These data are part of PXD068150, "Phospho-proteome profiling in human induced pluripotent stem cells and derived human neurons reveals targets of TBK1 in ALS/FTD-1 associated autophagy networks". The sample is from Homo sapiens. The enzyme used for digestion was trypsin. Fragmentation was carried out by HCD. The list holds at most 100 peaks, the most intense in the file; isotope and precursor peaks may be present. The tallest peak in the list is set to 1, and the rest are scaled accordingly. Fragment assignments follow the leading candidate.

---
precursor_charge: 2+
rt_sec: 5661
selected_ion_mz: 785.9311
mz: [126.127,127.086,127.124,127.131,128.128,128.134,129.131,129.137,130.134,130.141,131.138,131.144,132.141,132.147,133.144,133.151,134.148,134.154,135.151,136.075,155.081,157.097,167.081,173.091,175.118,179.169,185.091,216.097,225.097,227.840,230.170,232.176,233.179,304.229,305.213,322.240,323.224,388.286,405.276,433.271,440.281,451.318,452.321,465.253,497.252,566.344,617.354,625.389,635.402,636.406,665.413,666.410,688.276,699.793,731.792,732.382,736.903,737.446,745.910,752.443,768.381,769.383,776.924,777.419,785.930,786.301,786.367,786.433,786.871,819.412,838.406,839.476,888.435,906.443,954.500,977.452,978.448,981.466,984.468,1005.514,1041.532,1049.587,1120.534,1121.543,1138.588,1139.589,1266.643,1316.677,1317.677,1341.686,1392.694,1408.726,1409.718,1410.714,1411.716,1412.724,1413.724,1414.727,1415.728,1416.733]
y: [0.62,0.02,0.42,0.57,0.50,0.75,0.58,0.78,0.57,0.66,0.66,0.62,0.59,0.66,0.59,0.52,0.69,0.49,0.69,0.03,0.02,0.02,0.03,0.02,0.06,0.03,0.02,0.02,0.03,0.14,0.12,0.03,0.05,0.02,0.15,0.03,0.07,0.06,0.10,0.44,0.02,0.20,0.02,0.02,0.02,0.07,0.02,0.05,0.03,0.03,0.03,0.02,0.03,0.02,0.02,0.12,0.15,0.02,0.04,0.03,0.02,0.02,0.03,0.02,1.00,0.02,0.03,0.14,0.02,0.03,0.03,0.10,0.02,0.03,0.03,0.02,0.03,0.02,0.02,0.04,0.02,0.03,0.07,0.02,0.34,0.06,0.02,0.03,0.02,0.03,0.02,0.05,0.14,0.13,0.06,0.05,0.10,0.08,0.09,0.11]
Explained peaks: 451.318 = y1 +K(+304.21), 566.344 = y2 +D, 665.413 = y3 +V, 752.443 = y4 +S, 839.476 = y5 +S, 954.500 = y6 +D, 1041.532 = y7 +S, 1138.588 = y8 +P, 433.271 = b1 +(+304.21)-Q, 617.354 = b3 +PS, 732.382 = b4 +D, 819.412 = b5 +S, 906.443 = b6 +S, 1005.514 = b7 +V, 1120.534 = b8 +D, 888.435 = b6-H2O, 405.276 = a1, 776.924 = p-H2O 2+, 785.930 = p 2+, 305.213 = intact tag, 126.127 = tag reporter, 127.124 = tag reporter, 127.131 = tag reporter, 128.128 = tag reporter, 128.134 = tag reporter, 129.131 = tag reporter, 129.137 = tag reporter, 130.134 = tag reporter, 130.141 = tag reporter, 131.138 = tag reporter, 131.144 = tag reporter, 132.141 = tag reporter, 132.147 = tag reporter, 133.144 = tag reporter, 133.151 = tag reporter, 134.148 = tag reporter, 134.154 = tag reporter, 135.151 = tag reporter, 452.321 = y1 iso1, 666.410 = y3 iso1, 777.419 = p-H2O 2+ iso1, 786.433 = p 2+ iso1, 1121.543 = b8 iso1, 1139.589 = y8 iso1
Candidate: (+304.21)-QPSDSSVDK(+304.21)
Chance of being right: 0.99
PTMs: a TMTpro tag on the N-terminus and a TMTpro tag on K9
Theoretical neutral mass: 1569.8495 Da
Precursor mass error: -1.2 ppm
Matched intensity: 85%
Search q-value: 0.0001
Source protein: Huntingtin (HTT, P42858)
Protein positions: 638-646